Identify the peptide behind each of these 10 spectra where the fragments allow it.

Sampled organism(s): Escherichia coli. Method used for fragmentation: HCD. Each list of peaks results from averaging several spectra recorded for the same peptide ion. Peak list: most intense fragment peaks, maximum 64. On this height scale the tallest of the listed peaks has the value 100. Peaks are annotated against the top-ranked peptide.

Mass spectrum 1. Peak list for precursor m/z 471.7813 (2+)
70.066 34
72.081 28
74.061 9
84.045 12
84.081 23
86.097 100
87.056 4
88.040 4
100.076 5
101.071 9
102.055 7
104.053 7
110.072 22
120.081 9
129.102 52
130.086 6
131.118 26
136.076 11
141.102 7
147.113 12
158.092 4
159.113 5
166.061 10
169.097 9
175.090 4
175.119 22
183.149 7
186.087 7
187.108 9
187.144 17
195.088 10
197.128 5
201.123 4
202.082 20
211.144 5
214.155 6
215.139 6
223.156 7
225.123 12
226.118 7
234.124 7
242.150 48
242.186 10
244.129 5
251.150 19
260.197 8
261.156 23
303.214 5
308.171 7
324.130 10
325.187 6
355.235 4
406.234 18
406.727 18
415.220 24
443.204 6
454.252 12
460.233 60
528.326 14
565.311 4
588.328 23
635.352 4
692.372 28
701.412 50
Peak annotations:
Imm-L/I 86.097
y4 460.233
y6 701.412
b2 242.150
Imm-P 70.066
Imm-K-17 84.081
y5 588.328
y1 175.119
y7-17^2 406.727
Imm-Q-17 84.045
b2-17 225.123
int(LK) 242.186
Imm-Q 101.071
Imm-M 104.053
y4-17 443.204
a2 214.155
b3 355.235
y1-17 158.092
Peptide call: LQLKPGMR (prob. 0.99)

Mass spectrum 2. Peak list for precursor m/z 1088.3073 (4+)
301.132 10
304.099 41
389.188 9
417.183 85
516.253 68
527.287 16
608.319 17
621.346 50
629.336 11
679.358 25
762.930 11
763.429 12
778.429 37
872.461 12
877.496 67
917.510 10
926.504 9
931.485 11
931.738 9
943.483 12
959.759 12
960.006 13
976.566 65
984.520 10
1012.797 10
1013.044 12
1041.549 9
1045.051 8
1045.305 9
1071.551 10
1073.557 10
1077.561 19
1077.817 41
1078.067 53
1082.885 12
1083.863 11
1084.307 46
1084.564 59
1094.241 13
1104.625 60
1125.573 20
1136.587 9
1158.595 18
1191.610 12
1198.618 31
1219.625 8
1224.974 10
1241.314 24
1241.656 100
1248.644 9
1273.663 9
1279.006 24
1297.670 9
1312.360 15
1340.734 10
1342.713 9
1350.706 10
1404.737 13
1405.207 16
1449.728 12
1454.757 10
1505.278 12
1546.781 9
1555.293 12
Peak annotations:
y9 877.496
y10 976.566
y11 1104.625
y12^2 621.346
y8 778.429
y7 679.358
b30^3 1125.573
b31^3 1158.595
y6 608.319
y26^2 1405.207
y37^3 1312.360
y31^3 1094.241
b32^3 1191.610
b29^3 1082.885
y15^2 iso1 763.429
y28^2 1505.278
b28^2 1555.293
y38^4 iso1 1013.044
y15^2 762.930
y38^4 1012.797
y37^4 984.520
b20-18^2 1073.557
y13 1340.734
y27^2 1454.757
b28-17^2 1546.781
y29^3 1041.549
b19-18^2 1045.051
Peptide call: [+42.0106]-MELVLKDAQSALTVSETTFGRDFN[+0.9840]EALVHQVVVAYAAGAR (prob. 0.90)

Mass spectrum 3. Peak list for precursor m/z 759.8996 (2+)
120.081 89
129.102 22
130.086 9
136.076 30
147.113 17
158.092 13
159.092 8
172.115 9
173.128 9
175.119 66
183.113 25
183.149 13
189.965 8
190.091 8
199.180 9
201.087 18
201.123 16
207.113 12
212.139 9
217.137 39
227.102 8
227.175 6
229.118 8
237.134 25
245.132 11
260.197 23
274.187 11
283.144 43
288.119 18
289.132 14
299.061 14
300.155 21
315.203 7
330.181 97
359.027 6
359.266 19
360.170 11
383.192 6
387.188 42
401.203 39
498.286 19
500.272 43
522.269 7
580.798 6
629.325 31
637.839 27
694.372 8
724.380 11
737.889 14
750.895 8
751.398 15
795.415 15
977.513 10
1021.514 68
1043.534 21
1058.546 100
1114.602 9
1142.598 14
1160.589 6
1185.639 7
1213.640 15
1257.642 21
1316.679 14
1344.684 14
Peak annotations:
Imm-F 120.081
y9 1021.514
y1 175.119
a2 217.137
y11-17^2 629.325
y11^2 637.839
b9 1043.534
y11-17 1257.642
b4 498.286
y7 795.415
prec-18^2 iso1 751.398
b11 1213.640
a12 1316.679
b10 1142.598
y2-17 289.132
b12 1344.684
y1-17 158.092
y3-17 360.170
b2 245.132
b6 724.380
a10 1114.602
prec-18^2 750.895
int(PE) 227.102
y6 694.372
b9^2 522.269
a11 1185.639
y10-17 1160.589
y10-17^2 580.798
Peptide call: MLPRPETFAVAMR (prob. 0.99)

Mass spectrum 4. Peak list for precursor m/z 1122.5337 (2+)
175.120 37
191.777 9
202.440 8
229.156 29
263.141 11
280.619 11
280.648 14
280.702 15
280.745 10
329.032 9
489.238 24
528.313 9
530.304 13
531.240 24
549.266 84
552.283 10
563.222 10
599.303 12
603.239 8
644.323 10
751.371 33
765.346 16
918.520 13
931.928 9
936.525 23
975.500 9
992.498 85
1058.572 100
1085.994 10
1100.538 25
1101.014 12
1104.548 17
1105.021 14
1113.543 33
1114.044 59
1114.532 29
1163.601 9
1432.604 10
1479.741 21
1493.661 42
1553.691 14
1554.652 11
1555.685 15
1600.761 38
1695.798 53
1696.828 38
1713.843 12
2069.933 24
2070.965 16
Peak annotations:
y17^2 992.498
y5 549.266
prec-18^2 iso1 1114.044
y14 1600.761
y15-17 1696.828
y1 175.120
prec-18^2 1113.543
prec-18^2 iso2 1114.532
b4 531.240
b12 1479.741
y7 765.346
y15 1713.843
b5 644.323
Peptide call: MENRLPGLYYIETDSTGER (prob. 0.90)

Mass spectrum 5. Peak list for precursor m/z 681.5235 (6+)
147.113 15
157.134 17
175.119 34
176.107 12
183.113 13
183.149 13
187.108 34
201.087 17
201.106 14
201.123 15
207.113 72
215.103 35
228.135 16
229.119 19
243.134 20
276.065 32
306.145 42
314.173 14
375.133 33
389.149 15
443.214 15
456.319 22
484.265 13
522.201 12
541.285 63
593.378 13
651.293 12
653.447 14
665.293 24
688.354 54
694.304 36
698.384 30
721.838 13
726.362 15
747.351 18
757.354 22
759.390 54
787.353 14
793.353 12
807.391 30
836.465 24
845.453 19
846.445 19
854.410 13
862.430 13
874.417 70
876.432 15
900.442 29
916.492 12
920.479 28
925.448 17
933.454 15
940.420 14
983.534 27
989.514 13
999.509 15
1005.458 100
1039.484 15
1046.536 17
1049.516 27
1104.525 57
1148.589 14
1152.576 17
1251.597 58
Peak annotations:
y9 983.534
y8 836.465
y4 456.319
b11 1152.576
b2 228.135
b9 876.432
y1 147.113
b10 989.514
y5 593.378
Peptide call: LNAQPHGASLYLPMEGLNC[+57.0215]YRHAIAPLLFGADHPVLK (prob. 0.90)

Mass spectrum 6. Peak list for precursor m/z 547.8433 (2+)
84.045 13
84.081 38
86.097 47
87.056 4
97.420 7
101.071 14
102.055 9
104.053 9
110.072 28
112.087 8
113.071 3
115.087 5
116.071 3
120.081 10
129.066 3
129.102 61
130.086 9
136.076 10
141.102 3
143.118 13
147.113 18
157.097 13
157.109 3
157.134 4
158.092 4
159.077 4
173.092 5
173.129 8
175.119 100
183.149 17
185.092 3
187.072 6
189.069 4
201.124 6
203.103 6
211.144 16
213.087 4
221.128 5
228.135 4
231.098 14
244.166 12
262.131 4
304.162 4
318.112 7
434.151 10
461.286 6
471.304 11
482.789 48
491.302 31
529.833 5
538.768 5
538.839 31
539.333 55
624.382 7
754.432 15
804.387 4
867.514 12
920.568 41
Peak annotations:
y1 175.119
prec-17^2 539.333
y9-17^2 482.789
Imm-L/I 86.097
b9 920.568
Imm-K-17 84.081
y9^2 491.302
prec-18^2 538.839
a2 183.149
b2 211.144
y7-17 754.432
y8-17 867.514
y4 471.304
Imm-R-17 112.087
b6 624.382
y1-17 158.092
y1-18 157.109
Peptide call: LPLGSRPAKR (prob. 0.90)

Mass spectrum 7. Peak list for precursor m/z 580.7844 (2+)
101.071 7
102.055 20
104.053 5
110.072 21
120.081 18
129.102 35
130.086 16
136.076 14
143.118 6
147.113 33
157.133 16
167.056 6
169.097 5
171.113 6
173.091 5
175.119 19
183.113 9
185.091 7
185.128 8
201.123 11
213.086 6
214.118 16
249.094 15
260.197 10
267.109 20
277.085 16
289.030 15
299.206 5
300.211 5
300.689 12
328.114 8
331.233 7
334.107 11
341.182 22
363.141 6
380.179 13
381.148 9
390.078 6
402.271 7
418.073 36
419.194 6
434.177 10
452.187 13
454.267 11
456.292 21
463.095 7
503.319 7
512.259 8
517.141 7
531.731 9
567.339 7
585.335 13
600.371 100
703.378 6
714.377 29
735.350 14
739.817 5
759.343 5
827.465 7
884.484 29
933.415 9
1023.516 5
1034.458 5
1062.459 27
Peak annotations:
y8 884.484
y6 714.377
y4 456.292
Imm-E 102.055
y1 175.119
b2 277.085
y5 585.335
b3 334.107
y7 827.465
b2-64 213.086
Imm-M 104.053
Peptide call: M[+15.9949]EGIEEPLAR (prob. 0.99)

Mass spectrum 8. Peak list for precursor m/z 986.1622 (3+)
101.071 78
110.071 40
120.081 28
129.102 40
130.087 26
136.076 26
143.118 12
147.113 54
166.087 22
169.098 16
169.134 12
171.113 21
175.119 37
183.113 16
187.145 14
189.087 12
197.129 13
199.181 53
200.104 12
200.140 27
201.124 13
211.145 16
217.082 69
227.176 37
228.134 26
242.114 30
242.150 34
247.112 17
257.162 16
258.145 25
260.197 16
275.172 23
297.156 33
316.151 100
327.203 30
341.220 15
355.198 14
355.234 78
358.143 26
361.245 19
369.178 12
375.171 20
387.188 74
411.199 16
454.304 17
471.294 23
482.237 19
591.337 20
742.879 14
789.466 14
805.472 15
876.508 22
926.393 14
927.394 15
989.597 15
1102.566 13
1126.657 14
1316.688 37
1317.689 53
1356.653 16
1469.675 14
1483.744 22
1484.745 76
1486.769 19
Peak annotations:
Imm-Q 101.071
b3 355.234
y1 147.113
a2 199.181
y1-18 129.102
Imm-H 110.071
b2 227.176
int(PAQ) 297.156
Imm-F 120.081
y1-17 130.087
y8 876.508
y5 591.337
int(QVM[+15.9949]) 375.171
y13-17 1486.769
y3 361.245
int(PAQNA) 482.237
b4 454.304
int(PAQN) 411.199
y2 260.197
y24-18^2 1356.653
y9 989.597
y7 805.472
int(LQV) 341.220
y10 1126.657
Peptide call: LLQVM[+15.9949]PAQNAQQDDFDHLATLTETIK (prob. 0.90)

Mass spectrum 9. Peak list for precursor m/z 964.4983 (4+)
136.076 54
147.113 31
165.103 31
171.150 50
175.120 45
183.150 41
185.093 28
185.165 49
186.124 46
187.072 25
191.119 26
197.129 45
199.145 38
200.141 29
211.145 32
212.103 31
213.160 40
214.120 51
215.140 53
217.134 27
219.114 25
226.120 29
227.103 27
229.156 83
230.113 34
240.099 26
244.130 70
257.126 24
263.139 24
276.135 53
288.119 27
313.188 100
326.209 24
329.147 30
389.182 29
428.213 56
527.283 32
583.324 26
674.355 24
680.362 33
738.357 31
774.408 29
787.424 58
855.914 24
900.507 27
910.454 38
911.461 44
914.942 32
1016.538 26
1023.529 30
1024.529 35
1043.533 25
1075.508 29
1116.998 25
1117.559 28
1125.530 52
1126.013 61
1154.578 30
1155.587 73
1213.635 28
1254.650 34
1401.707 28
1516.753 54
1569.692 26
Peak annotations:
y6 787.424
a2 185.165
y1 175.120
y32^4 911.461
b2 213.160
y21^2 1213.635
y7 900.507
y18^2 1043.533
b6 674.355
Peptide call: LVFQEGVSAEIQQINIVGN[+0.9840]HAFTTDELISHFQLR (prob. 0.50); or LVFQEGVSAEIQQIN[+0.9840]IVGNHAFTTDELISHFQLR (prob. 0.10)
These differ only in where the modification sits.

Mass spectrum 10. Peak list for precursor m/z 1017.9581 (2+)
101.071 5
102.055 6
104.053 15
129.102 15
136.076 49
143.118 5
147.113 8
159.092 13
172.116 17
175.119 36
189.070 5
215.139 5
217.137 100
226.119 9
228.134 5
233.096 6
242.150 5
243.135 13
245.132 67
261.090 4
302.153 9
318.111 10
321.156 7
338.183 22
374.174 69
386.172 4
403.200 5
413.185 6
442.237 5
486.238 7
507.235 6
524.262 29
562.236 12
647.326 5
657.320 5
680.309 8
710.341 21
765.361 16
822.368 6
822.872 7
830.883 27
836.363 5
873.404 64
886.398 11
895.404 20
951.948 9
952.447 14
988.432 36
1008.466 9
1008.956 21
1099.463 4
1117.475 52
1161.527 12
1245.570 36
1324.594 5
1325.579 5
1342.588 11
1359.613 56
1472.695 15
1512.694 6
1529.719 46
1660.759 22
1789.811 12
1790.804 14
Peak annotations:
a2 217.137
b3 374.174
b2 245.132
y5 873.404
y7 1117.475
Imm-Y 136.076
y6 988.432
y1 175.119
y8 1245.570
y3 524.262
y2 338.183
y4 710.341
prec-18^2 1008.956
Imm-M 104.053
y14^2 952.447
int(LE) 243.135
Imm-W 159.092
b5 562.236
y9-18 1342.588
int(EMG) 318.111
int(MGL) 302.153
y12-18^2 iso1 822.872
y2-17 321.156
y12-18^2 822.368
y11-18 1512.694
int(EM-28) 233.096
Imm-E 102.055
y3-17 507.235
int(LE-28) 215.139
b11 1325.579
int(MG) 189.070
int(EM) 261.090
y7-18 1099.463
Peptide call: MLEMGLN[+0.9840]KEDYWWYR (prob. 0.99)